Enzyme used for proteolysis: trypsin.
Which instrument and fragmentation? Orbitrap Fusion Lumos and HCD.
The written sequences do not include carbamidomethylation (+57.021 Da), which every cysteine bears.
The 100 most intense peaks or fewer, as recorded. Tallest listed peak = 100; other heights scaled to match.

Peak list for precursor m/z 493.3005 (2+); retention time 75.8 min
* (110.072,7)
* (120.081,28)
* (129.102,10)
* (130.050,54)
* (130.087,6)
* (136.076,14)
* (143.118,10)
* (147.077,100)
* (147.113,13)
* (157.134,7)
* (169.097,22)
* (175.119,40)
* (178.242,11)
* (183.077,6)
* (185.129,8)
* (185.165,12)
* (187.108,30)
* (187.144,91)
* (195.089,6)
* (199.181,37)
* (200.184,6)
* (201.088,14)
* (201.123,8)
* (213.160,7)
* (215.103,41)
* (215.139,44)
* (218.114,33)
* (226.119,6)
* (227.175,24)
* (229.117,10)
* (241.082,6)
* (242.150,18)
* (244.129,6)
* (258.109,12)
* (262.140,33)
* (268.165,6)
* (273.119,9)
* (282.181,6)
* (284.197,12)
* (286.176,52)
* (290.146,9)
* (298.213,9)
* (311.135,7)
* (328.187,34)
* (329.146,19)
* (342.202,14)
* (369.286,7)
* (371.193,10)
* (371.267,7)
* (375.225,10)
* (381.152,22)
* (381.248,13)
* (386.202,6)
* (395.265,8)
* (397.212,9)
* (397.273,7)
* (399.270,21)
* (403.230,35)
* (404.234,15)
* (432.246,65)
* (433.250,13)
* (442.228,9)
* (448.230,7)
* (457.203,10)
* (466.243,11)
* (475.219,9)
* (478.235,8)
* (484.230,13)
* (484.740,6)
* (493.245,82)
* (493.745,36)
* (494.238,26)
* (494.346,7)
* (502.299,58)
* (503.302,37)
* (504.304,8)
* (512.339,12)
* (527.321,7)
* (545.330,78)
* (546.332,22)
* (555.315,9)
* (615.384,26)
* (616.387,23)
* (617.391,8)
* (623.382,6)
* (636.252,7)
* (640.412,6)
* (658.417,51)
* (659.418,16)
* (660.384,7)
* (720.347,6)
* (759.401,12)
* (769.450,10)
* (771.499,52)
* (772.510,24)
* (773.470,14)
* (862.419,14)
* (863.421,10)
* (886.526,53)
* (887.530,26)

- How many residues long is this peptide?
  It contains 9 residues.

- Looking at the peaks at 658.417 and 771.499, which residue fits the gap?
  They sit 113.082 apart, and that matches leucine or isoleucine (L/I) (residue mass 113.084).

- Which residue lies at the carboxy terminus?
  Lysine (K).

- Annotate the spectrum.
  y1-H2O = 129.102, y1-NH3 = 130.087, y1 = 147.113, a2 = 187.108, b2 = 215.103, y2-H2O = 244.129, y2 = 262.140, internal LIG = 284.197, b3 = 328.187, internal DLL = 342.202, y3 = 375.225, y4 = 432.246, y4 13C = 433.250, y5-H2O = 527.321, y5 = 545.330, y5 13C = 546.332, y6 = 658.417, y6 13C = 659.418, y7 = 771.499, y8 = 886.526, y8 13C = 887.530

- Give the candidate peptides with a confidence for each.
  1) VDLLIGIDK, probability 99%

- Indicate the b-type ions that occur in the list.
  b2 and b3.

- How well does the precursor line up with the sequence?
  m/z calculated: 493.3001. Resulting error: +0.9 ppm.

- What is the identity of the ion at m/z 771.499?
  The signal at m/z 771.499 is annotated y7: the last 7 residues (LLIGIDK), charge 1+.